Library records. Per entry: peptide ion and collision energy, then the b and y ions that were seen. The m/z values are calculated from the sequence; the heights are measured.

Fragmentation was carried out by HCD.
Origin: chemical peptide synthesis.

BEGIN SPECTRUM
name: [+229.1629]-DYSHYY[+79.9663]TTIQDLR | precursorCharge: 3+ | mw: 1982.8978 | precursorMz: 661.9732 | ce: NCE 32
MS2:
175.119  140 = y(1);
288.203  999 = y(2);
345.197  60 = b(1);
366.679  440 = b(4)^2;
403.230  50 = y(3);
448.211  200 = b(5)^2;
508.260  40 = b(2);
531.289  150 = y(4);
569.726  430 = b(6)^2;
595.292  290 = b(3);
620.250  140 = b(7)^2;
626.784  130 = y(9)^2;
644.373  120 = y(5);
670.773  100 = b(8)^2;
695.314  50 = y(10)^2;
727.316  30 = b(9)^2;
732.351  360 = b(4);
745.420  170 = y(6);
791.345  60 = b(10)^2;
820.361  20 = y(12)^2;
846.468  280 = y(7);
848.858  270 = b(11)^2;
895.415  30 = b(5);
905.400  10 = b(12)^2;
1089.498  200 = y(8);
1252.561  80 = y(9)
END SPECTRUM

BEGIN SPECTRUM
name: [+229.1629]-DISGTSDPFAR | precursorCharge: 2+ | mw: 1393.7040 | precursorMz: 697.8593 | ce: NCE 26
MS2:
175.119  50 = y(1);
345.197  50 = b(1);
458.281  40 = b(2);
490.277  999 = y(4);
545.313  20 = b(3);
703.382  20 = b(5);
790.414  10 = b(6);
850.405  20 = y(8);
905.441  879 = b(7);
937.437  30 = y(9);
1050.521  30 = y(10);
1149.562  20 = b(9);
1220.600  20 = b(10)
END SPECTRUM

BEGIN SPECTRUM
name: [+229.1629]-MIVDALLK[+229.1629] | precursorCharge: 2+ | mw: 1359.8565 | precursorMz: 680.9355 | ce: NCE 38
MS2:
361.211  999 = b(1);
376.276  809 = y(1);
474.295  699 = b(2);
489.360  420 = y(2);
573.363  300 = b(3);
602.444  200 = y(3);
673.481  679 = y(4);
688.390  859 = b(4);
759.427  340 = b(5);
788.508  320 = y(5);
872.511  330 = b(6);
887.576  330 = y(6);
985.595  150 = b(7);
1000.660  210 = y(7)
END SPECTRUM